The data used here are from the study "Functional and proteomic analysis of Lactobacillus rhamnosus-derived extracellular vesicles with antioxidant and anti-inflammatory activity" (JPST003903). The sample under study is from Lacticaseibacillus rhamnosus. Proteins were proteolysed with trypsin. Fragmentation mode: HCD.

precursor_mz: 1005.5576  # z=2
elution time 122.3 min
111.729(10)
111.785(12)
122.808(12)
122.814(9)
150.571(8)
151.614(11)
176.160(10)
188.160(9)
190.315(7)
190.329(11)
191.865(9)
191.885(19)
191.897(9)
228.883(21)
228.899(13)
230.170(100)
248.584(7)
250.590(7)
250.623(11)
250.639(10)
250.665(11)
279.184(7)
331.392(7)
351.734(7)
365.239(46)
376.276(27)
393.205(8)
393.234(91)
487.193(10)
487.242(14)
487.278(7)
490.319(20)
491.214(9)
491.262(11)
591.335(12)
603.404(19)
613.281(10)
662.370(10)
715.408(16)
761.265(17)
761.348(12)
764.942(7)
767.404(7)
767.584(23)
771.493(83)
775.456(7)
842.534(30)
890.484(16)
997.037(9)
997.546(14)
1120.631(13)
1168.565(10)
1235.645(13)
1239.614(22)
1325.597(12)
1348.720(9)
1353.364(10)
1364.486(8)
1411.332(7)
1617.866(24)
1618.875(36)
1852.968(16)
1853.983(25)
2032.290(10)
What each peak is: y1 376.276, y2 490.319, y3 603.404, y5 771.493, y6 842.534, y8 1120.631, y9 1235.645, y10 1348.720, y13 1617.866, b1 393.234, b3 591.335, b4 662.370, b5 775.456, b6 890.484, b8 1168.565, b9 1239.614, a1 365.239, prec-NH3^2+ 997.037, int(PTALDD) 613.281, intact tag 230.170, prec-NH3^2+ iso1 997.546, y13 iso1 1618.875
Ranked matches:
- [+229.1629]-YPTALDDYAPALNK[+229.1629] 99%
Chemical formula: C87[13C]8H146N18[15N]2O27 | Matched intensity: 57% | Cleavages seen: 10 of 13 | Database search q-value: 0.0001 | Protein match: Amidophosphoribosyltransferase (purF, A0A5R9D729) | Position in protein: 457-470 | Neutral mass: 2009.101 Da | Order not shown by the fragments: P2-T3, D7-Y8, P10-A11